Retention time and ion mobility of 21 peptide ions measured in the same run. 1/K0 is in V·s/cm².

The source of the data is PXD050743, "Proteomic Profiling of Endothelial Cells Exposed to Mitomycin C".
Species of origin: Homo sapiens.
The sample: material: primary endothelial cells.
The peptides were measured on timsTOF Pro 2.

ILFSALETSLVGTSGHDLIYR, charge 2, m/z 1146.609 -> 1/K0 1.424, RT 57.8 min
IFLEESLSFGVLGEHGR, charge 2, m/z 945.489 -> 1/K0 1.202, RT 54.2 min
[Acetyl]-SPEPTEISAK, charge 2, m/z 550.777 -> 1/K0 0.889, RT 23.7 min
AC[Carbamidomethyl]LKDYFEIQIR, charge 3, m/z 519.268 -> 1/K0 0.791, RT 43.7 min
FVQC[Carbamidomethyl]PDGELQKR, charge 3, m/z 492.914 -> 1/K0 0.819, RT 13.1 min
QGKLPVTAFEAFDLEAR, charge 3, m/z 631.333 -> 1/K0 0.822, RT 51.1 min
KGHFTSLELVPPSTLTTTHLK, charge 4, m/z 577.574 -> 1/K0 0.913, RT 37.6 min
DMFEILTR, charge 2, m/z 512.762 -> 1/K0 0.857, RT 48.4 min
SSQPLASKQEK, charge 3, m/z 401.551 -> 1/K0 0.776, RT 6.0 min
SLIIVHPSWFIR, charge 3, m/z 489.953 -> 1/K0 0.858, RT 52.9 min
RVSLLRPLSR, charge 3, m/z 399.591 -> 1/K0 0.753, RT 19.9 min
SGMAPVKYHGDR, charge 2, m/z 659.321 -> 1/K0 0.964, RT 8.1 min
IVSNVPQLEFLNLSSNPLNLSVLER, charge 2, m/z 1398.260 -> 1/K0 1.433, RT 62.5 min
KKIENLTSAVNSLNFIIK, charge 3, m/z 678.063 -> 1/K0 0.871, RT 49.0 min
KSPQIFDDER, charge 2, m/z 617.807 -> 1/K0 0.942, RT 14.0 min
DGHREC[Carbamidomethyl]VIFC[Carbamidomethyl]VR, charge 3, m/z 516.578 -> 1/K0 0.836, RT 22.6 min
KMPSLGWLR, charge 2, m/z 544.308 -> 1/K0 0.876, RT 36.3 min
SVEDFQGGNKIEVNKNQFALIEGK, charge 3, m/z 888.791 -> 1/K0 1.088, RT 36.5 min
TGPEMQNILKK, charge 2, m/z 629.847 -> 1/K0 0.954, RT 20.0 min
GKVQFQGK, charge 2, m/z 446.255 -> 1/K0 0.812, RT 6.8 min
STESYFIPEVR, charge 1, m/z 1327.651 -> 1/K0 1.552, RT 36.0 min